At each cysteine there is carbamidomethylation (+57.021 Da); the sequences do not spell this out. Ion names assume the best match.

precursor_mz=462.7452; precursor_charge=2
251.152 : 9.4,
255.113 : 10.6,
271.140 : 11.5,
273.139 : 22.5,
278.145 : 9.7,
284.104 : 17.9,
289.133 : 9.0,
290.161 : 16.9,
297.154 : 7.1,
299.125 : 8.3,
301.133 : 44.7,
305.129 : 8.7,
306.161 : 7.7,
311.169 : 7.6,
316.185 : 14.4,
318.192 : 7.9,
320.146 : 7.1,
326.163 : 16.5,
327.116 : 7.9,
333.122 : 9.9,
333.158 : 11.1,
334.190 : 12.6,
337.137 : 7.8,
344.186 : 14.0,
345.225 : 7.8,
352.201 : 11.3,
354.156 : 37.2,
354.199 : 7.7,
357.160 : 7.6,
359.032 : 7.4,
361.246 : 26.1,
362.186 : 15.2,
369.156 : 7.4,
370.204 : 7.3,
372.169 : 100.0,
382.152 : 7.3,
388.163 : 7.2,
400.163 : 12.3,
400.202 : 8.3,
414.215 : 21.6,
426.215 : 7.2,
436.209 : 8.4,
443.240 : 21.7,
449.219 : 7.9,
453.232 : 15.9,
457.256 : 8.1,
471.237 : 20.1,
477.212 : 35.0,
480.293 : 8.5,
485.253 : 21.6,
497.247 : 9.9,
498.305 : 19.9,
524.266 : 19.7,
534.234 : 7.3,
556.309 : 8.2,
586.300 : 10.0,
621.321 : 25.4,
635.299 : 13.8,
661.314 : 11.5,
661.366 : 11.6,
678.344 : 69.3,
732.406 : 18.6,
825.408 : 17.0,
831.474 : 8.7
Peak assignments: y_2+ (306.161); y_3+ (453.232); y_4+ (524.266); y_5+ (621.321); y_5++ (311.169); y_6+ (678.344); y_7+ (825.408); y_2-NH3+ (289.133); y_3-NH3+ (436.209); y_6-NH3+ (661.314)
Peptide call: VFGPAFMR
Confidence: confident
Other contenders: none
PTMs: none
Elemental formula: C44H65N11O9S
Precursor error: +7.7 ppm
Bond coverage: 6 of 7
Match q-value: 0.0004
Measured neutral mass: 923.476 Da

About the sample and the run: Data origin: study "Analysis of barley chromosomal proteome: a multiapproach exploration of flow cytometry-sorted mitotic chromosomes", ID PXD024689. The origin of the sample is Hordeum vulgare. Sample conditions: strain: Morex. The protease here was trypsin. Run on maXis.